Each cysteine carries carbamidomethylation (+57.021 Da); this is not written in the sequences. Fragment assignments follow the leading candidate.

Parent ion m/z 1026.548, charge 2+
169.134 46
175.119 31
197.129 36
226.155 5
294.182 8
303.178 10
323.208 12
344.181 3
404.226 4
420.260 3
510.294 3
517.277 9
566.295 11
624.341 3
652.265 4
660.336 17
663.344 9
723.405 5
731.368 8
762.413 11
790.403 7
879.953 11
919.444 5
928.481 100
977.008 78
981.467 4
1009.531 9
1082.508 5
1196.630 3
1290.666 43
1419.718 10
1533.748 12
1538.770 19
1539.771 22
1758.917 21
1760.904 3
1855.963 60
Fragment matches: 175.119: y1 +R; 660.336: y6; 731.368: y7 +A; 981.467: y9 +SY; 1290.666: y12 +PVL; 1419.718: y13 +E; 1533.748: y14 +N; 1758.917: y16 +PK; 879.953: y16++; 1855.963: y17 +P; 928.481: y17++; 977.008: y18++ +P; 197.129: b2 +VP; 294.182: b3 +P; 762.413: b7; 169.134: a2; 226.155: internal PK; 323.208: internal PPK; 420.260: internal PPPK; 566.295: internal PPKNE; 663.344: internal PPPKNE
Putative peptide: VPPPKNEPVLSYAPGTTER
Confidence: 90%
Calculated mass: 2051.0688 Da
Explained intensity: 82%
Cleavages seen: 10 of 18
Protein: L-glutamate gamma-semialdehyde dehydrogenase (pruA, Q1CZZ5)
Protein positions: 8-26
Residues the ladder does not order: P4-K5, P8-L10, S11-Y12, P14-E18

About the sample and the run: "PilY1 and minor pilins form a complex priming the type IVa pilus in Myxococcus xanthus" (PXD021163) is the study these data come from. The origin of the sample is Myxococcus xanthus DK 1622. Recorded for this sample: strain: DK1622 derivative. Digestion was done with trypsin. Measured on Q Exactive.